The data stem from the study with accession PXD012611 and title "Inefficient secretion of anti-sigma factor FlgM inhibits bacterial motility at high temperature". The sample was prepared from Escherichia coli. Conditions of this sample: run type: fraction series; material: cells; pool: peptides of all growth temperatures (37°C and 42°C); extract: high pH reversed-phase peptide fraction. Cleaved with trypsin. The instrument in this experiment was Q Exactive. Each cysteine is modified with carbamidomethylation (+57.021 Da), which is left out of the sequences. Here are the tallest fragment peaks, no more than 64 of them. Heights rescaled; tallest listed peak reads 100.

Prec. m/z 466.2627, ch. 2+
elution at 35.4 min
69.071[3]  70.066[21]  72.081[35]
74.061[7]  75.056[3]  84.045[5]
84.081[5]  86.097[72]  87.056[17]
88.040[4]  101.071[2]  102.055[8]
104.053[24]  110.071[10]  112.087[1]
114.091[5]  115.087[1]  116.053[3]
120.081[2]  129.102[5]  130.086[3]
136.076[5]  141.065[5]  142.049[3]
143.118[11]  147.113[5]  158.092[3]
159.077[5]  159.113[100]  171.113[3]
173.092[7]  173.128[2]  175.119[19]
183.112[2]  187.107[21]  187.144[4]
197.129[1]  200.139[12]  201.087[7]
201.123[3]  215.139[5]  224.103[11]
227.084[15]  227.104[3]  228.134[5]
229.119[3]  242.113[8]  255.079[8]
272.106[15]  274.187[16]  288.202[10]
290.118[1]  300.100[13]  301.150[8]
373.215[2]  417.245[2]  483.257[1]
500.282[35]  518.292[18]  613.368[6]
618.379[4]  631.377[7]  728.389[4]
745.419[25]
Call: SVNITELR 99%
Mods: none; Formula: C39H70N12O14; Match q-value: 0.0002; Measured neutral mass: 930.511 Da
Interpreted peaks:
y(1): 175.119
y(2): 288.202
y(3): 417.245
y(4): 518.292
y(5): 631.377
y(6): 745.419
y(6)²⁺: 373.215
b(2): 187.107
b(3): 301.150
y(1)-NH3: 158.092
y(4)-H2O: 500.282
y(5)-H2O: 613.368
y(6)-NH3: 728.389
a(2): 159.113
int(IT-CO): 187.144
int(IT-H2O): 197.129
int(NI-CO): 200.139
int(IT): 215.139
int(NI): 228.134
Imm-V: 72.081
Imm-T: 74.061
Imm-E-H2O: 84.045
Imm-L/I: 86.097
Imm-N: 87.056
Imm-E: 102.055
Imm-R-NH3: 112.087